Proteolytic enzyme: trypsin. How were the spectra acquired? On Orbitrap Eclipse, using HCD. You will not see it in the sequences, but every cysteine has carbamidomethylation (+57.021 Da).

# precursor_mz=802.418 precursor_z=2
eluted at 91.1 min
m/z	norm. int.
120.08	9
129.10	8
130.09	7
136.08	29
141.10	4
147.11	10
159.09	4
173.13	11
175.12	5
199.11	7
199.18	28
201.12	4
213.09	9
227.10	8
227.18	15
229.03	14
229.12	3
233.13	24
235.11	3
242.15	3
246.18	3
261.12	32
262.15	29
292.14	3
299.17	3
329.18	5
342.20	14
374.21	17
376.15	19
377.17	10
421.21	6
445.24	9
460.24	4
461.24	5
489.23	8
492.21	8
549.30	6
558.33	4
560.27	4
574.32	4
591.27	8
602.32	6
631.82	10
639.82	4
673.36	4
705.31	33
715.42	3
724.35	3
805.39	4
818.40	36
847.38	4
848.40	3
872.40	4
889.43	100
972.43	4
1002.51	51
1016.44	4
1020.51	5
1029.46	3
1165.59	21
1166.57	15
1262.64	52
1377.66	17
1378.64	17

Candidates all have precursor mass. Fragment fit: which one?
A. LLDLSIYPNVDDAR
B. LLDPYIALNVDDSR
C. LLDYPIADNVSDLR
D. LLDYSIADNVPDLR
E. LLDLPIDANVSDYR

The peptide is LLDPYIALNVDDSR (B). Looking at matched b and y ions, we get 6 for A, 16 for B, 11 for C, 6 for D and 6 for E.

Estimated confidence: 99%
Ion assignments: 889.43 is y8, 1262.64 is y11, 1002.51 is y9, 818.40 is y7, 705.31 is y6, 261.12 is internal PY, 262.15 is y2, 136.08 is imm. Y, 199.18 is a2, 233.13 is internal PY-CO, 1165.59 is y10, 376.15 is internal DPY, 1377.66 is y12, 374.21 is internal PYI, 227.18 is b2, 342.20 is b3, 377.17 is y3, 631.82 is y11^2, 213.09 is internal DP, 445.24 is internal PYIA, 489.23 is internal LDPY, 492.21 is y4, 591.27 is y5, 602.32 is b5, 175.12 is y1, 558.33 is internal PYIAL, 201.12 is internal LD-CO, 574.32 is a5, 872.40 is y8-NH3, 229.12 is internal LD, 299.17 is internal ALN